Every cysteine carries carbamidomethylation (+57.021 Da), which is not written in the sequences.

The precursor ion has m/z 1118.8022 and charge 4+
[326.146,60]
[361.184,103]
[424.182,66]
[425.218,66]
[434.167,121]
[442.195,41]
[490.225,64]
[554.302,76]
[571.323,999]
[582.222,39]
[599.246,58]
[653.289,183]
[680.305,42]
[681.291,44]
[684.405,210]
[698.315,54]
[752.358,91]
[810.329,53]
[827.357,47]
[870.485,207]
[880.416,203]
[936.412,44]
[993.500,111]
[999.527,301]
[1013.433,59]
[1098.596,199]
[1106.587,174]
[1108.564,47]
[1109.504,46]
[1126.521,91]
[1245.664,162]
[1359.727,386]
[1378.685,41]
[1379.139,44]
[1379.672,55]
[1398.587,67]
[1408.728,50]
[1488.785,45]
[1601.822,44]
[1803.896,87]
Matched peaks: 571.323 [y5+], 684.405 [y6+], 870.485 [y7+], 999.527 [y8+], 1098.596 [y9+], 1245.664 [y10+], 1408.728 [y11+], 1803.896 [b16-NH3+], 326.146 [int PNN], 425.218 [int PNNV]
Peptide candidates:
  VAAIFRGRMSMKEVDEQMLNVQNKNSSYFVEWIPNNVK [60%]
Observed mass: 4471.180 Da

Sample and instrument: The specimen is from Homo sapiens. Sample conditions: material: cell line; strain: OVCAR5. These are HCD spectra.